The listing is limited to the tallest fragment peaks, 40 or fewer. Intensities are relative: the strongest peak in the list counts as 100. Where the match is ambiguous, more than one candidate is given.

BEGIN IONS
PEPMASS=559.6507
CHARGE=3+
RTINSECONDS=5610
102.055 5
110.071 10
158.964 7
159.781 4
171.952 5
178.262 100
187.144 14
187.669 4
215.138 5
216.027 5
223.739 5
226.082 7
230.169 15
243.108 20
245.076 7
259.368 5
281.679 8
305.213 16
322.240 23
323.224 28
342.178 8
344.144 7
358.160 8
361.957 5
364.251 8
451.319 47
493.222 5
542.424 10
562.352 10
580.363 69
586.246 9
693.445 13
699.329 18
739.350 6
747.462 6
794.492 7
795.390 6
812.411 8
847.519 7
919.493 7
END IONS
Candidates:
#1 NQVEDLLATLEK(tmtpro) 99%
Modifications: a TMTpro tag on K12
Formula: C67[13C]7H126N16[15N]2O25
Error: -0.9 ppm
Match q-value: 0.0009
Neutral mass: 1675.930 Da
Peak identities: y1 (451.32), y2 (580.36), y3 (693.45), y4 (794.49), b2 (243.11), b3 (342.18), b5 (586.25), b6 (699.33), b7 (812.41), y2-H2O (562.35), y2-H2O 2+ (281.68), y5-H2O (847.52), b2-NH3 (226.08), b7-NH3 (795.39), internal-TL-CO (187.14), internal-TL (215.14), internal-ED (245.08), internal-VED (344.14), internal-EDL (358.16), imm(E) (102.06), intact tag (305.21)

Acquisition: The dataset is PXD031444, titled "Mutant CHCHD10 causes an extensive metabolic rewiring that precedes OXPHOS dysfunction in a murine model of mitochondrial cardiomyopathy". The sample was obtained from Mus musculus. Peptides were generated by digestion with trypsin. The instrument was Orbitrap Fusion Lumos, and the fragmentation method was HCD.